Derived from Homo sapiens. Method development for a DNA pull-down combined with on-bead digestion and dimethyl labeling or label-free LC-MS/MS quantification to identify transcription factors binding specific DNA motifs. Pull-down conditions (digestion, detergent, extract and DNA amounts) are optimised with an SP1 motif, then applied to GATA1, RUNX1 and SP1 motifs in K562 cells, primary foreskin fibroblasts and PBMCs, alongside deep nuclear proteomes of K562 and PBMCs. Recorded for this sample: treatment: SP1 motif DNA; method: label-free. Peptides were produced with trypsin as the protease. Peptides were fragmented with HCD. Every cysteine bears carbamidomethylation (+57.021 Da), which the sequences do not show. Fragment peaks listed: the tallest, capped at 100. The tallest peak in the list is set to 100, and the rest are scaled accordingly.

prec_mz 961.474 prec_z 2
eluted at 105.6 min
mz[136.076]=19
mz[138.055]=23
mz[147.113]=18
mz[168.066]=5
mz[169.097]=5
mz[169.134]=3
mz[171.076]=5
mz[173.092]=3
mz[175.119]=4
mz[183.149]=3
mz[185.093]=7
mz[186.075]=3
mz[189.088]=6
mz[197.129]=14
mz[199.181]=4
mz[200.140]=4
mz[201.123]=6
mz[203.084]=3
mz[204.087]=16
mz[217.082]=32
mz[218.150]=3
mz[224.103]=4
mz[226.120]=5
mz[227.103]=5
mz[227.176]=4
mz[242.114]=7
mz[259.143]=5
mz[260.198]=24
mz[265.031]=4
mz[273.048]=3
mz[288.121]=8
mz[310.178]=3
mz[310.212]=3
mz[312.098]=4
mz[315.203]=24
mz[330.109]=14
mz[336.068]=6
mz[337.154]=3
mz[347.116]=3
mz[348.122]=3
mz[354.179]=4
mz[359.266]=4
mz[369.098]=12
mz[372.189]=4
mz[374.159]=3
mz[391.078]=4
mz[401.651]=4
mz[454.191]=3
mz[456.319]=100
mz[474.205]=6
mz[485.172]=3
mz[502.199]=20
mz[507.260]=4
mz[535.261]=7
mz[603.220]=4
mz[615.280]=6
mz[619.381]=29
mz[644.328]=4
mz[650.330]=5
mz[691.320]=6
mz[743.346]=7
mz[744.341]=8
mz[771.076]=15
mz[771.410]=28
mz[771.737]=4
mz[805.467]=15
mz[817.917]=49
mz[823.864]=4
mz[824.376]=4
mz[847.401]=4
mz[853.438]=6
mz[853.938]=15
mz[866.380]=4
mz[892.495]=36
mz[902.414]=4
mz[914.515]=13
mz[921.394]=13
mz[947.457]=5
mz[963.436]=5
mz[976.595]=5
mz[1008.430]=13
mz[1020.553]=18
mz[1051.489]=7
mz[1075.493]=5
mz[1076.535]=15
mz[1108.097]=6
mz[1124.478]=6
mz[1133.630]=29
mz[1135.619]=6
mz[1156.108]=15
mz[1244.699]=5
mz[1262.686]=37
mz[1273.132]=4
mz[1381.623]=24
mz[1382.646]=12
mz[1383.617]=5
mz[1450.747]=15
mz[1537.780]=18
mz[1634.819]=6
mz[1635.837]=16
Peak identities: y1 +K 147.11, y2 +I 260.20, y3 +V 359.27, y4 +P 456.32, y5 +Y 619.38, y6 +W 805.47, y7 +S 892.50, y8 +Q 1020.55, y9 +L 1133.63, y10 +E 1262.69, y12 +GM 1450.75, y13 +S 1537.78, y14 +P 1634.82, y14++ 817.92, y15++ +A 853.44, b2 +TD 217.08, b3 +A 288.12, b5-H2O 454.19, a2 189.09, AP internal 169.10, PV-CO internal 169.13, PS internal 185.09, PV internal 197.13, PSG-H2O internal 224.10, PSG internal 242.11, PVI internal 310.21, PSGME internal 502.20, PSGMEL internal 615.28, Y immonium 136.08
Likeliest peptide: TDAPSGMELQSWYPVIK (firm)
Modified residues: none; Calculated monoisotopic mass: 1920.9292 Da; Cleavages seen: 14 of 16; Species: Homo sapiens; Neutral mass: 1920.933 Da; Order not fixed by the main ion series: T1-D2, G6-M7